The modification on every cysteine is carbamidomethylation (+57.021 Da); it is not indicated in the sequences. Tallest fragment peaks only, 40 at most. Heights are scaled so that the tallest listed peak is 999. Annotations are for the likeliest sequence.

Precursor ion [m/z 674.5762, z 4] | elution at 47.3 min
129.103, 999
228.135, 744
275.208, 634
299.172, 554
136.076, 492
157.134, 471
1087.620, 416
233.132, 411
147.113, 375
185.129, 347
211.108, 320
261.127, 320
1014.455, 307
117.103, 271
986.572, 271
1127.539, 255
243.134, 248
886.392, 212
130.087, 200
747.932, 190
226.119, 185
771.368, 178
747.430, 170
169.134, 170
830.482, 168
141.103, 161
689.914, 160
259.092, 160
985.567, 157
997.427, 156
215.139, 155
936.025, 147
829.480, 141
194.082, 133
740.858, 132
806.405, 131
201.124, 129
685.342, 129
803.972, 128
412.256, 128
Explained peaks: y1 +K at 147.113 | b2 +IE at 243.134 | b10 at 1127.539 | b12^2 +QN at 685.342 | y1-18 at 129.103 | y1-17 at 130.087 | a2 at 215.139 | imm(Y) at 136.076
Call: IENGERLAM(ox)PQNCPPTLYSLM(ox)TK (50%) / something unlisted (50%)

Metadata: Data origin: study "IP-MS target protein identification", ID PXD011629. The sample: material: SDS-PAGE gel band of immunoprecipitate; treatment: immunoprecipitation with monoclonal antibody; extract: antibody pull-down, in-gel digest. The digesting enzyme was trypsin. The fragments were produced by HCD.